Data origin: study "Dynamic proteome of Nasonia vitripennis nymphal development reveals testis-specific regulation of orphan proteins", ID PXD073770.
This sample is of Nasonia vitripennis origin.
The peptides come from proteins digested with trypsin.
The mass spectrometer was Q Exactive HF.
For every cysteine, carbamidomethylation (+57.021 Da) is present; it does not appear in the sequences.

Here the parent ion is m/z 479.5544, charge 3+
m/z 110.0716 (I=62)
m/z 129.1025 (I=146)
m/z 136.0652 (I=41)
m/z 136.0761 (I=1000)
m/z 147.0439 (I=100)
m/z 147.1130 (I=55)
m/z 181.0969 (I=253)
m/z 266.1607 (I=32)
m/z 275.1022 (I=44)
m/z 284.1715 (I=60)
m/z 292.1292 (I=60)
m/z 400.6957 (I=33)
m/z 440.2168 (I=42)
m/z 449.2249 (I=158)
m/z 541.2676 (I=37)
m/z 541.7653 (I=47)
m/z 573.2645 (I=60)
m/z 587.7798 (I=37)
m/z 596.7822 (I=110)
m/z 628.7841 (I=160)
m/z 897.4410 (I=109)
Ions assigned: 147.1130: y1+ +K; 284.1715: y2+ +H; 400.6957: y6++; 897.4410: y7+ +P; 449.2249: y7++; 573.2645: y9++ +TM(+15.99); 292.1292: b2+ +YQ; 129.1025: y1-H2O+; 266.1607: y2-H2O+; 541.2676: y9-CH4SO++; 628.7841: y10-NH3++; 275.1022: b2-NH3+; 110.0716: immonium H; 136.0761: immonium Y; 541.7653: y9-CH4SO++ 13C
Peptide call: YQTM(+15.99)PHNHQHK
Confidence in the match: confident
Calculated mass: 1435.6415 Da
Mass error: -0.1 ppm
Explained intensity: 78%
Backbone bonds with an ion: 5 of 10
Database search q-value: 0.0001
Taxon: Nasonia vitripennis
Neutral mass: 1435.641 Da